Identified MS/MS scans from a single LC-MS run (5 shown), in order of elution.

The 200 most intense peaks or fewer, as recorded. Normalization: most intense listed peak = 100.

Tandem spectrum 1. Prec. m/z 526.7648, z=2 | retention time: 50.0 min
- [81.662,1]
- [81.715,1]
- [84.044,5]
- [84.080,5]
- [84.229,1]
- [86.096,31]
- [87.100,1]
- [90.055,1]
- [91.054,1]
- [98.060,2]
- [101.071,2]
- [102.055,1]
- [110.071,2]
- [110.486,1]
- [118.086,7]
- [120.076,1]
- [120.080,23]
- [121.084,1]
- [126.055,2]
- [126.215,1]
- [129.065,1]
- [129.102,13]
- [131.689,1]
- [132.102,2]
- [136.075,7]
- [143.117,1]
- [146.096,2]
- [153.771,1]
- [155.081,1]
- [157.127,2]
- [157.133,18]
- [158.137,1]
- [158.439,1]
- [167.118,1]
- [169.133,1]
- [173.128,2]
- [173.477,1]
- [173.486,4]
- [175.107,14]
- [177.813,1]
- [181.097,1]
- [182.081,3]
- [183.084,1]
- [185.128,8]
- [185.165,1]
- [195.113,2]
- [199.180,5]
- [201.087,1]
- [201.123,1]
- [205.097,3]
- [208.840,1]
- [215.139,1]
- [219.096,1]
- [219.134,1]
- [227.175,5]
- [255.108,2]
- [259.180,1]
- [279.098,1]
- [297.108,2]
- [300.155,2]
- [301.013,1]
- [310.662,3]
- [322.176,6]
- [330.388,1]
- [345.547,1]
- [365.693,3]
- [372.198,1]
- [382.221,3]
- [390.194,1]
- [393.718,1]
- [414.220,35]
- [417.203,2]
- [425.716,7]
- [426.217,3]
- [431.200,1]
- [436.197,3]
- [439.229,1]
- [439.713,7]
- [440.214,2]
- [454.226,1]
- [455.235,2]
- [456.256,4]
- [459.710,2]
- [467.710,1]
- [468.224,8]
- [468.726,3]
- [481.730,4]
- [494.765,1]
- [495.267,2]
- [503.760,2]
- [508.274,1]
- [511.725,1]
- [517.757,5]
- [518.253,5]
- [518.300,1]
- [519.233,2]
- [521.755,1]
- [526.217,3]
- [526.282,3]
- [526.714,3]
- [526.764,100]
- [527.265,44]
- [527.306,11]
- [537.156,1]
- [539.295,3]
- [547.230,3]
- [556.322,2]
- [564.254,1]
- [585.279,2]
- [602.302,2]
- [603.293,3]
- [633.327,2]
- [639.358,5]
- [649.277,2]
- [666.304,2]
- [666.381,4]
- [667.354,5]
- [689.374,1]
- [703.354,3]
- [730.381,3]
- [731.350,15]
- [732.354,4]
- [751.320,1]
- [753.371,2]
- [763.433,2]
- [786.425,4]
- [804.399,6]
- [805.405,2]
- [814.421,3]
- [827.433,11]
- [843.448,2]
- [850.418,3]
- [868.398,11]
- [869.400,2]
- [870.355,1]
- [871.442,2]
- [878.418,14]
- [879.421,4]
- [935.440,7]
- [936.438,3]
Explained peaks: 118.086 [y1], 175.107 [y2], 322.176 [y3], 753.371 [y6], 868.398 [y7], 185.128 [b2], 300.155 [b3], 456.256 [b4], 603.293 [b5], 731.350 [b6], 878.418 [b7], 439.713 [b7++], 935.440 [b8], 468.224 [b8++], 689.374 [y6-CH4SO], 804.399 [y7-CH4SO], 167.118 [b2-H2O], 439.229 [b4-NH3], 539.295 [b5-CH4SO], 585.279 [b5-H2O], 667.354 [b6-CH4SO], 814.421 [b7-CH4SO], 431.200 [b7-NH3++], 871.442 [b8-CH4SO], 459.710 [b8-NH3++], 157.133 [a2], 703.354 [a6], 850.418 [a7], 494.765 [parent-CH4SO++], 517.757 [parent-H2O++], 526.764 [parent++], 205.097 [int FG], 547.230 [int DRM(ox)Q], 84.044 [immonium Q-NH3], 86.096 [immonium L/I], 101.071 [immonium Q], 120.080 [immonium F], 87.100 [immonium L/I 13C], 121.084 [immonium F 13C], 158.137 [a2 13C], 440.214 [b7++ 13C], 468.726 [b8++ 13C], 527.265 [parent++ 13C], 732.354 [b6 13C], 805.405 [y7-CH4SO 13C], 869.400 [y7 13C], 879.421 [b7 13C], 936.438 [b8 13C]
Interpretation: ALDRM(ox)QFGV - almost certain
Chemical formula: C45H73N13O14S
Share of listed intensity explained: 62%
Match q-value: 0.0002
Protein match: Glutaryl-CoA dehydrogenase, mitochondrial (GCDH, Q92947)
Neutral mass: 1051.515 Da

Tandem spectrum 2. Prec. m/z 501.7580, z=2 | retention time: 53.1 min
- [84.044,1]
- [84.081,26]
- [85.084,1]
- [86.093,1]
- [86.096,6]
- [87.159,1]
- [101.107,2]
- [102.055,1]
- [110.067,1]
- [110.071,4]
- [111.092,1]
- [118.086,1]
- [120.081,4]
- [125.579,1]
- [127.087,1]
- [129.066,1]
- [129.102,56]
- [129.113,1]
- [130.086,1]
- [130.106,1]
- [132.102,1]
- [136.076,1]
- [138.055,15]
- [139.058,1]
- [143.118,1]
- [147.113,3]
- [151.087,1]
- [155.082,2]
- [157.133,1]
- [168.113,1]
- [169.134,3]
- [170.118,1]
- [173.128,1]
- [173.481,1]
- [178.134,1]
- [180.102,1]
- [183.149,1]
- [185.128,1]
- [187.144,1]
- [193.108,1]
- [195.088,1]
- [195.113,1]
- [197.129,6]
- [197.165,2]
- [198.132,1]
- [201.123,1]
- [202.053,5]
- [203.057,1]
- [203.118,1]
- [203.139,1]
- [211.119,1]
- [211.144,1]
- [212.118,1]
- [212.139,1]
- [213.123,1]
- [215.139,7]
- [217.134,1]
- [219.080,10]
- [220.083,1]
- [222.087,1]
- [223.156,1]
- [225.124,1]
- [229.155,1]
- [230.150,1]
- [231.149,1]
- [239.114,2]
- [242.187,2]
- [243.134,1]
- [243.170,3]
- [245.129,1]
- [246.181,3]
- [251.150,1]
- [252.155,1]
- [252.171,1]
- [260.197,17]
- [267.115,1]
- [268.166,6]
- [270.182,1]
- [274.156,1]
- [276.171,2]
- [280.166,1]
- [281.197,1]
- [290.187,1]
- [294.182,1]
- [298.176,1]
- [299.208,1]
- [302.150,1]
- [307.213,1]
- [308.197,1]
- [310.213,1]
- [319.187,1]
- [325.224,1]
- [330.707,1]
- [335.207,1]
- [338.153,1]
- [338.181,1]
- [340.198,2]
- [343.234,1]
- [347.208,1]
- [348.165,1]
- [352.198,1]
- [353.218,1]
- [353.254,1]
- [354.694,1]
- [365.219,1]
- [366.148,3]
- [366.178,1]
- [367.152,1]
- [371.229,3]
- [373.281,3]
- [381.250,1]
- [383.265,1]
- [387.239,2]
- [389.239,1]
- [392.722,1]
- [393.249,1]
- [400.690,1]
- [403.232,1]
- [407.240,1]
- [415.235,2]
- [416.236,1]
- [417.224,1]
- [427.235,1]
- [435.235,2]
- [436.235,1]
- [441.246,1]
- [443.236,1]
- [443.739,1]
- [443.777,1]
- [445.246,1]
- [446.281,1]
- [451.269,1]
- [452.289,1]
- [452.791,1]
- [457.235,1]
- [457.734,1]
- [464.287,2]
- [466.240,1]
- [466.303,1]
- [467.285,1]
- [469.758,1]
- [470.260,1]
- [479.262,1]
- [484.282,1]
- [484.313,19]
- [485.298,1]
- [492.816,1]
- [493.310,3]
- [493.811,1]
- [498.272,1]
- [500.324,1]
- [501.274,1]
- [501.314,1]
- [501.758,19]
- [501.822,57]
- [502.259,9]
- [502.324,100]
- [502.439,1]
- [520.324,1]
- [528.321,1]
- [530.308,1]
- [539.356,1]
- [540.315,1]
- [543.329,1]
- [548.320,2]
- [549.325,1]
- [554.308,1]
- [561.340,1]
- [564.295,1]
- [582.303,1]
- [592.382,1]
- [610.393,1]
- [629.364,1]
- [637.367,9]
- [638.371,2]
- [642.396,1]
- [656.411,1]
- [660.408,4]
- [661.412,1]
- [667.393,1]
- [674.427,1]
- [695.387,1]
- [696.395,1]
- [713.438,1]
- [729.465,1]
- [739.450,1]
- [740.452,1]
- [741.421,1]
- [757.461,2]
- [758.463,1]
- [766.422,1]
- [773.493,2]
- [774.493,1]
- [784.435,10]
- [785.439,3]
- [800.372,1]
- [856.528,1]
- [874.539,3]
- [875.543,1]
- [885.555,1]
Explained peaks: 203.139 [y2], 340.198 [y3], 441.246 [y4], 540.315 [y5], 637.367 [y6], 319.187 [y6++], 784.435 [y7], 392.722 [y7++], 466.240 [y8++], 219.080 [b2], 366.148 [b3], 800.372 [b7], 400.690 [b7++], 457.235 [b8++], 185.128 [y2-H2O], 212.118 [y4-H2O++], 766.422 [y7-H2O], 155.082 [b2-CH4SO], 302.150 [b3-CH4SO], 498.272 [b5-CH4SO], 338.153 [a3], 469.758 [parent-CH4SO++], 501.758 [parent++], 86.096 [immonium L/I], 110.071 [immonium H], 120.081 [immonium F], 220.083 [b2 13C], 367.152 [b3 13C], 457.734 [b8++ 13C], 470.260 [parent-CH4SO++ 13C], 502.259 [parent++ 13C], 638.371 [y6 13C], 785.439 [y7 13C]
Interpretation: AM(ox)FPVTHIA - almost certain
Chemical formula: C46H71N11O12S
Share of listed intensity explained: 18%
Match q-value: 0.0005
Protein match: cAMP-dependent protein kinase type I-beta regulatory subunit (PRKAR1B, P31321)
Neutral mass: 1001.501 Da

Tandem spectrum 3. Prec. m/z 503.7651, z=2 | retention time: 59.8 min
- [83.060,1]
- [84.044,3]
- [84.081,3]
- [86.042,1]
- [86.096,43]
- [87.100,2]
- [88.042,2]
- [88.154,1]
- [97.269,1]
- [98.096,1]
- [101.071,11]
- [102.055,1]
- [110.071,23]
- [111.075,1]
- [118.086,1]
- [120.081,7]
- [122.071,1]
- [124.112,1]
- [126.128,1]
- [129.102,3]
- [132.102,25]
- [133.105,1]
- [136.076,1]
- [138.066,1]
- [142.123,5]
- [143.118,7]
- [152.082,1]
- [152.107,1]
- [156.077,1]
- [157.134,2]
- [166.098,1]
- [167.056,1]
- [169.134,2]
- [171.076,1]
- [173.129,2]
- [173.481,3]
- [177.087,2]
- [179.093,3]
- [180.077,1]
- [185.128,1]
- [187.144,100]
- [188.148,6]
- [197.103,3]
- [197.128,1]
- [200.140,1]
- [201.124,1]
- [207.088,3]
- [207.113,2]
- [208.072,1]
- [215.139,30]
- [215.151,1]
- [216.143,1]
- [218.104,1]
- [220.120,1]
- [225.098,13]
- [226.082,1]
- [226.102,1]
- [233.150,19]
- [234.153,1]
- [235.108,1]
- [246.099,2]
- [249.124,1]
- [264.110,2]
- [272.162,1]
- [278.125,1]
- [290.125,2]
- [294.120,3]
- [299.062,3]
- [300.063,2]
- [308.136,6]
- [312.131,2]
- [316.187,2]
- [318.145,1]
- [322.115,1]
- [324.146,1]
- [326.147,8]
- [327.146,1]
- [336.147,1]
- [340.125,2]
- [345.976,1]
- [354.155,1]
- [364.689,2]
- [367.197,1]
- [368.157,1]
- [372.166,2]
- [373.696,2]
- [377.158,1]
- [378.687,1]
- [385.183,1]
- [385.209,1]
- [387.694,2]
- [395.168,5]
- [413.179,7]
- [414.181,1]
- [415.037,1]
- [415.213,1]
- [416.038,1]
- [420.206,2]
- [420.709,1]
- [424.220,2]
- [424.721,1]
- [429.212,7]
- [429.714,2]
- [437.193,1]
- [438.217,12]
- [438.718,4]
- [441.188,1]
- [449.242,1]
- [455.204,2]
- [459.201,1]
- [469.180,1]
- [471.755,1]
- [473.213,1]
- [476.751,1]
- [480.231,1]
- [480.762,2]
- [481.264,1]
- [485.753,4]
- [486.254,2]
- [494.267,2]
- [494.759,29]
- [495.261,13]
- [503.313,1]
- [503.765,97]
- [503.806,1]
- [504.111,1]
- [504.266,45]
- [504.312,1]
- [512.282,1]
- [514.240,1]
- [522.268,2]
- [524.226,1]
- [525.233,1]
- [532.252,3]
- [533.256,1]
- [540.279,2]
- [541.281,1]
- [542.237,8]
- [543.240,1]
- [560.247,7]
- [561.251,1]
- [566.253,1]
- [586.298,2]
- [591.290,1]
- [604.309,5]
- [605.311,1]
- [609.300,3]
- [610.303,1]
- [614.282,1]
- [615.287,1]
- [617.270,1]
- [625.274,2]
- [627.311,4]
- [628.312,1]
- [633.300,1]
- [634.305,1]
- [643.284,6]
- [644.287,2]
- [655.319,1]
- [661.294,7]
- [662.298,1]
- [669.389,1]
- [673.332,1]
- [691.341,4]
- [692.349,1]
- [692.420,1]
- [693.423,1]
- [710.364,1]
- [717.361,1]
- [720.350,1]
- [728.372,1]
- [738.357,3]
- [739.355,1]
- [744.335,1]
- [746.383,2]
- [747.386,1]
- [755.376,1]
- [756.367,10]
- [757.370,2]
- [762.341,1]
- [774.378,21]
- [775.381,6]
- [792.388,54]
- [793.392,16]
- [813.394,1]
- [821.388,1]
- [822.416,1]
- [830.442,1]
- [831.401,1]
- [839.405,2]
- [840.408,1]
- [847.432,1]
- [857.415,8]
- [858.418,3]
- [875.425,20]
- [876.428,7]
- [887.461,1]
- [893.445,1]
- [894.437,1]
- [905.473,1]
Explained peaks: 132.102 [y1], 233.150 [y2], 604.309 [y5], 691.341 [y6], 792.388 [y7], 905.473 [y8], 215.139 [b2], 316.187 [b3], 540.279 [b5], 627.311 [b6], 774.378 [b7], 387.694 [b7++], 875.425 [b8], 438.217 [b8++], 449.242 [y4-H2O], 586.298 [y5-H2O], 673.332 [y6-H2O], 887.461 [y8-H2O], 197.128 [b2-H2O], 385.209 [b4-H2O], 522.268 [b5-H2O], 609.300 [b6-H2O], 756.367 [b7-H2O], 378.687 [b7-H2O++], 857.415 [b8-H2O], 429.212 [b8-H2O++], 187.144 [a2], 512.282 [a5], 746.383 [a7], 847.432 [a8], 494.759 [parent-H2O++], 503.765 [parent++], 197.103 [int SH-CO], 207.088 [int SH-H2O], 207.113 [int SF-CO], 225.098 [int SH], 235.108 [int SF], 249.124 [int FT], 294.120 [int SHS-H2O], 308.136 [int TSH-H2O], 312.131 [int SHS], 326.147 [int TSH], 354.155 [int HSF-H2O], 372.166 [int HSF], 413.179 [int TSHS], 459.201 [int SHSF], 473.213 [int HSFT], 86.096 [immonium L/I], 110.071 [immonium H], 120.081 [immonium F], 87.100 [immonium L/I 13C], 111.075 [immonium H 13C], 133.105 [y1 13C], 188.148 [a2 13C], 216.143 [b2 13C], 226.102 [int SH 13C], 234.153 [y2 13C], 414.181 [int TSHS 13C], 429.714 [b8-H2O++ 13C], 438.718 [b8++ 13C], 495.261 [parent-H2O++ 13C], 504.266 [parent++ 13C], 541.281 [b5 13C], 605.311 [y5 13C], 610.303 [b6-H2O 13C], 628.312 [b6 13C], 692.349 [y6 13C], 747.386 [a7 13C], 757.370 [b7-H2O 13C], 775.381 [b7 13C], 793.392 [y7 13C], 858.418 [b8-H2O 13C], 876.428 [b8 13C]
Interpretation: TLTSHSFTL - almost certain
Chemical formula: C45H71N11O15
Share of listed intensity explained: 79%
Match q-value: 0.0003
Protein match: Oncostatin-M-specific receptor subunit beta (OSMR, Q99650)
Neutral mass: 1005.516 Da

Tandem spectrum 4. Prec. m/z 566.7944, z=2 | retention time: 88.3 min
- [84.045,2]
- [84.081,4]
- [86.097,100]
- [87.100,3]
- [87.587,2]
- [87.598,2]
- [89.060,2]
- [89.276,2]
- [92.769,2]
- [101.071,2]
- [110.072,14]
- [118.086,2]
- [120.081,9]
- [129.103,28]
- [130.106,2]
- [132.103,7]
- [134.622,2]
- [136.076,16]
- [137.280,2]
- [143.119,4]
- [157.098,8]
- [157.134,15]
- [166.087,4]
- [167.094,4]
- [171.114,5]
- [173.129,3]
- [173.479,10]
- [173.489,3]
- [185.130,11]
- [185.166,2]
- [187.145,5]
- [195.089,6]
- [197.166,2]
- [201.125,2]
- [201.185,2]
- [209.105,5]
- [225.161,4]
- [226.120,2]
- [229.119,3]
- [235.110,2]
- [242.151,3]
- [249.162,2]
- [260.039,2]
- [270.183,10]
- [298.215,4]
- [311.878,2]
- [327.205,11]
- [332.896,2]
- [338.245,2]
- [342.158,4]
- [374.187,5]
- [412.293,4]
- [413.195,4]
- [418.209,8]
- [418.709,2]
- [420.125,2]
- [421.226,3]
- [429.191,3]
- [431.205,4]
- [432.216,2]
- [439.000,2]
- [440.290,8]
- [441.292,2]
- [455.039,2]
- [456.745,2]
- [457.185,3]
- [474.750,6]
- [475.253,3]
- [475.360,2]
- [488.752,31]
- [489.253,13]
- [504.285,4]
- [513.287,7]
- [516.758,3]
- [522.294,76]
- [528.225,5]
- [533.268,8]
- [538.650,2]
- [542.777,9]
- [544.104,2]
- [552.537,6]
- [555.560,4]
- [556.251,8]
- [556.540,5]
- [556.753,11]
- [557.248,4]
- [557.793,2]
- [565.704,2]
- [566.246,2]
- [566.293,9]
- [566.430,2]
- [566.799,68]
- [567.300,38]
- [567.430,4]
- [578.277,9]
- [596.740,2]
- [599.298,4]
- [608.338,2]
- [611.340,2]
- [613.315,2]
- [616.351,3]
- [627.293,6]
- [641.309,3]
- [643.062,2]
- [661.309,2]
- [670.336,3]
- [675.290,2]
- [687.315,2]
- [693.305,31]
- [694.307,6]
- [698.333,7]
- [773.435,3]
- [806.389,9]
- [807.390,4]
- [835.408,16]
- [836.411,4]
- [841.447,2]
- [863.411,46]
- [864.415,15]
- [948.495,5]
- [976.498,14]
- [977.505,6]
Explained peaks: 166.087 [y1], 374.187 [y3], 431.205 [y4], 578.277 [y5], 693.305 [y6], 806.389 [y7], 863.411 [y8], 976.498 [y9], 488.752 [y9++], 157.098 [b2], 270.183 [b3], 327.205 [b4], 440.290 [b5], 413.195 [y4-H2O], 675.290 [y6-H2O], 129.103 [a2], 412.293 [a5], 557.793 [parent-H2O++], 566.799 [parent++], 143.119 [int IG-CO], 167.094 [int GH-CO], 171.114 [int IG], 195.089 [int GH], 201.125 [int ID-CO], 209.105 [int HA], 229.119 [int ID], 342.158 [int FGH], 457.185 [int DFGH], 86.097 [immonium L/I], 110.072 [immonium H], 120.081 [immonium F], 87.100 [immonium L/I 13C], 130.106 [a2 13C], 441.292 [b5 13C], 489.253 [y9++ 13C], 567.300 [parent++ 13C], 694.307 [y6 13C], 807.390 [y7 13C], 864.415 [y8 13C], 977.505 [y9 13C]
Interpretation: GVIGIDFGHAF - almost certain
Chemical formula: C54H77N13O14
Share of listed intensity explained: 58%
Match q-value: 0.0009
Protein match: DNA-dependent protein kinase catalytic subunit (PRKDC, P78527)
Neutral mass: 1131.574 Da

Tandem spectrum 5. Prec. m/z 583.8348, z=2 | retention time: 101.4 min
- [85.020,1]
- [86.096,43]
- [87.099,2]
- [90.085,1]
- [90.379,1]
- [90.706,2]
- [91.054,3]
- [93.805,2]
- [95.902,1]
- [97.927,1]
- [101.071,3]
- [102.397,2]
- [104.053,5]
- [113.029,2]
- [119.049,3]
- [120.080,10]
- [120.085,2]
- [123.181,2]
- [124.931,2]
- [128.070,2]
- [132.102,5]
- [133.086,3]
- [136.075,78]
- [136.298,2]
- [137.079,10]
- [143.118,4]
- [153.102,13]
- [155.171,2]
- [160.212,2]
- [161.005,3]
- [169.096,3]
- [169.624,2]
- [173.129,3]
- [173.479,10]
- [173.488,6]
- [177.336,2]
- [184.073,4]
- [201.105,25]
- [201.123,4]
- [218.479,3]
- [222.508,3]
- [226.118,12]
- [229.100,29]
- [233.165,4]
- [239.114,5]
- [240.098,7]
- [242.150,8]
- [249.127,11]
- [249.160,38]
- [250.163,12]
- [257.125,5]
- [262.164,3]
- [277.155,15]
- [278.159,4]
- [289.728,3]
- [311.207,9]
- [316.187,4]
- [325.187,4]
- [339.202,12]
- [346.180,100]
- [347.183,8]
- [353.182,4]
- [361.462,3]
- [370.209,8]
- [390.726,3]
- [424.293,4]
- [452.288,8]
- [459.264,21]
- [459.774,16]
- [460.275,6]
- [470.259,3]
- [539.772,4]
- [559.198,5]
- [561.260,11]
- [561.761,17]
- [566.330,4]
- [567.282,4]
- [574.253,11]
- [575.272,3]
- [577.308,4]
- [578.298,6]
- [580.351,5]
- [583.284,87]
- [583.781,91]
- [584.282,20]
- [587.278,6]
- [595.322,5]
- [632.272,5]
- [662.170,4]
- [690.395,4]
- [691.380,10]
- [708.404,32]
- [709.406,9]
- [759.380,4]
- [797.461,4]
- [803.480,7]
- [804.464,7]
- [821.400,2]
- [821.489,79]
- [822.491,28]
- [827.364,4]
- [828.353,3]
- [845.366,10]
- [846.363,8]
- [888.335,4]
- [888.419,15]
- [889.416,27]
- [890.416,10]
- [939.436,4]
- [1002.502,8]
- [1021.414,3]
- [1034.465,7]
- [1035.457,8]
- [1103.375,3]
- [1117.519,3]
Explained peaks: 249.127 [y2], 346.180 [y3], 459.264 [y4], 797.461 [y8], 257.125 [b2], 370.209 [b3], 595.322 [b6], 708.404 [b7], 821.489 [b8], 239.114 [b2-H2O], 240.098 [b2-NH3], 353.182 [b3-NH3], 577.308 [b6-H2O], 578.298 [b6-NH3], 690.395 [b7-H2O], 691.380 [b7-NH3], 803.480 [b8-H2O], 804.464 [b8-NH3], 101.071 [a1], 226.118 [int PAG], 242.150 [int AGI], 339.202 [int QLP], 452.288 [int PAGIL], 86.096 [immonium L/I], 104.053 [immonium M], 87.099 [immonium L/I 13C], 347.183 [y3 13C], 709.406 [b7 13C], 822.491 [b8 13C]
Interpretation: QQLPAGILPMV - almost certain
Chemical formula: C53H91N13O14S
Share of listed intensity explained: 37%
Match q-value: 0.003
Protein match: Double-stranded RNA-binding protein Staufen homolog 1 (STAU1, O95793)
Neutral mass: 1165.655 Da

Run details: Organism(s): Homo sapiens. HLA-I complexes from SK-N-MC/HLA-A*02:01 cells were immunoprecipitated (bb7.2 then w6/32) and acid-eluted. Peptides were fractionated on monolithic C18 RP-HPLC into pools, then analysed label-free on an Orbitrap Fusion. Sample conditions: run type: fraction series; strain: SK-N-MC expressing HLA-A*02:01; material: cells; health: Ewing sarcoma; treatment: interferon gamma; dose: 100 IU/mL; time: 24 h; extract: HLA class I peptides (bb7.2 immunoprecipitation); fraction: 2. No protease step here; the peptides were measured undigested. Note that the data were acquired on Orbitrap Fusion with HCD fragmentation.